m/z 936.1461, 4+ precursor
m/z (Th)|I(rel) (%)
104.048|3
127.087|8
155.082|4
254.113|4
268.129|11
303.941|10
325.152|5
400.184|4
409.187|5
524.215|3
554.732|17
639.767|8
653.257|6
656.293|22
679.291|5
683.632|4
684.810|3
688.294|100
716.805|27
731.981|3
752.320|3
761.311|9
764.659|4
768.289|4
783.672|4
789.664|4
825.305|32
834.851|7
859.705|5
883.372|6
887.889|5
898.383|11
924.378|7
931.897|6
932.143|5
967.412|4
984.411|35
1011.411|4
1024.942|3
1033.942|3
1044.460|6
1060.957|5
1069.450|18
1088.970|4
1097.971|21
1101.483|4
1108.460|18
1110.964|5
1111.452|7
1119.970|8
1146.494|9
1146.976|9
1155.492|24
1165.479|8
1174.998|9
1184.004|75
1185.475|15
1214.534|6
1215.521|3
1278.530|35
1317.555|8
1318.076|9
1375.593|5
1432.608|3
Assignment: GDP(+15.99)GFQGAHGEP(+15.99)GSRGEP(+15.99)GEP(+15.99)GTAGPP(+15.99)GPSVGDEDSM(+15.99)R [0.35]
Observed mass: 3740.555 Da
Assigned peaks:
  688.294 y13++
  1184.004 b25++
  984.411 b20++
  1278.530 y12
  825.305 y7
  716.805 y14++
  1155.492 b24++
  656.293 y13-CH4SO++
  1108.460 y10
  1069.450 b11
  554.732 y10++
  268.129 internal-GPP(+15.99)
  1146.494 b24-H2O++
  1146.976 b24-NH3++
  761.311 y7-CH4SO
  1174.998 b25-H2O++
  639.767 y12++
  1119.970 b23++
  1317.555 b28++
  1165.479 y11
  127.087 internal-GP-CO
  924.378 y8
  1111.452 b23-NH3++
  834.851 b17++
  653.257 y5
  1214.534 y12-CH4SO
  931.897 precursor-NH3++++
  1044.460 y10-CH4SO
  883.372 b9
  1110.964 b23-H2O++
  887.889 y18++
  409.187 y3
  932.143 precursor-NH3++++ iso1
  679.291 y13-H2O++
  859.705 b27+++
  325.152 internal-GPP(+15.99)G
  1375.593 y13
  768.289 y6
  789.664 b25+++
  400.184 internal-P(+15.99)GTAG
  1011.411 y9
  155.082 internal-GP
  1101.483 y11-CH4SO
  524.215 y4
  1432.608 y14
  752.320 y15++
  684.810 y14-CH4SO++

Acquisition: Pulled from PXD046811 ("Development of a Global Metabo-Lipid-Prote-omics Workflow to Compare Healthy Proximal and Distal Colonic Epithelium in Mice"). This sample is of Mus musculus origin. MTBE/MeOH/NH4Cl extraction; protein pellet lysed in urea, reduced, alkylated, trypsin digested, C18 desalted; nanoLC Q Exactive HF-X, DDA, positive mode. The proteins had been digested by trypsin. Fragmentation: HCD; instrument: Q Exactive HF-X.